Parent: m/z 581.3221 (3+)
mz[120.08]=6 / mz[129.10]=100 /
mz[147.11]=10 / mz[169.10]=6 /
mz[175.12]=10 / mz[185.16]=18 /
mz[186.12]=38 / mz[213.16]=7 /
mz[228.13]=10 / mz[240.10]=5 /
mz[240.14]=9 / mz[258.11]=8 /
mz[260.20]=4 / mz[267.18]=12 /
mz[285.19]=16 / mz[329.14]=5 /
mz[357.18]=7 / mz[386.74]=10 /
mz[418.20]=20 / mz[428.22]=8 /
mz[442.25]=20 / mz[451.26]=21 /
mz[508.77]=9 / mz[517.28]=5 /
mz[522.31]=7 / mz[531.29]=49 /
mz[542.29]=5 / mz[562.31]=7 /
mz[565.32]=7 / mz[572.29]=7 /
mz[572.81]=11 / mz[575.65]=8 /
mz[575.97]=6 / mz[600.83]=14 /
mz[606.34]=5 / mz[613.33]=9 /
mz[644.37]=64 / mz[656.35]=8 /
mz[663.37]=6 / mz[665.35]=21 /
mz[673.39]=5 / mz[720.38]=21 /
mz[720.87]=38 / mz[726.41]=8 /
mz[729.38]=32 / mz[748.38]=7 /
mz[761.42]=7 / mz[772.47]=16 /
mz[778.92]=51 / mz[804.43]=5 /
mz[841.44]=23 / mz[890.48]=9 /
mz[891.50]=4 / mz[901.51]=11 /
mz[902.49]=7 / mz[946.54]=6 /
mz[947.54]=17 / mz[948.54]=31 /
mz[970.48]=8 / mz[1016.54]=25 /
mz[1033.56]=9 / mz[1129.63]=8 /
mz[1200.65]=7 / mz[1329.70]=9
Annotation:
175.12	y1 +R
418.20	y3 +NE
531.29	y4 +L
644.37	y5 +L
772.47	y6 +K
386.74	y6^2
901.51	y7 +E
451.26	y7^2
1016.54	y8 +D
508.77	y8^2
1129.63	y9 +I
565.32	y9^2
1200.65	y10 +A
600.83	y10^2
1329.70	y11 +E
665.35	y11^2
729.38	y12^2 +Q
778.92	y13^2 +V
562.31	y14^3 +K
186.12	b2 +GK
285.19	b3 +V
542.29	b5 +QE
613.33	b6 +A
726.41	b7 +I
841.44	b8 +D
970.48	b9 +E
606.34	b11^2 +KL
442.25	y7-H2O^2
656.35	y11-H2O^2
720.38	y12-H2O^2
720.87	y12-NH3^2
169.10	b2-NH3
267.18	b3-H2O
575.65	prec-NH3^3
228.13	internal VQ
240.10	internal QE-H2O
258.11	internal QE
329.14	internal QEA
357.18	internal VQE
428.22	internal VQEA
Assignment: GKVQEAIDEKLLNER [99%]
Mods: none; Chemical formula: C74H128N22O26; Monoisotopic mass: 1740.9370 Da; Error: +4.3 ppm; Bonds covered: 13 of 14; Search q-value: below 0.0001; Organism: Cellulophaga lytica

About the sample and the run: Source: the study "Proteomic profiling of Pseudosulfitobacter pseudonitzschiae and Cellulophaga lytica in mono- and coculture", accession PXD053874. Organisms in this study: Cellulophaga lytica and Pseudosulfitobacter pseudonitzschiae. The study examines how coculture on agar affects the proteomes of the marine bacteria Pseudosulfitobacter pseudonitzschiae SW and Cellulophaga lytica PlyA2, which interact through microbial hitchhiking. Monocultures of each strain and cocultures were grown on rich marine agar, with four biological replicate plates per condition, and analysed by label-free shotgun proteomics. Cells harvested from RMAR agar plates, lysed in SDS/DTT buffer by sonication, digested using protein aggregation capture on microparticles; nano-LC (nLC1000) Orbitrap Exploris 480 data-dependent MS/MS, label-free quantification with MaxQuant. Sample details: material: cells from agar colonies; medium: RMAR agar (1.2% agar). The digest was prepared with trypsin. Note that the data were acquired on Orbitrap Exploris 480 with HCD fragmentation.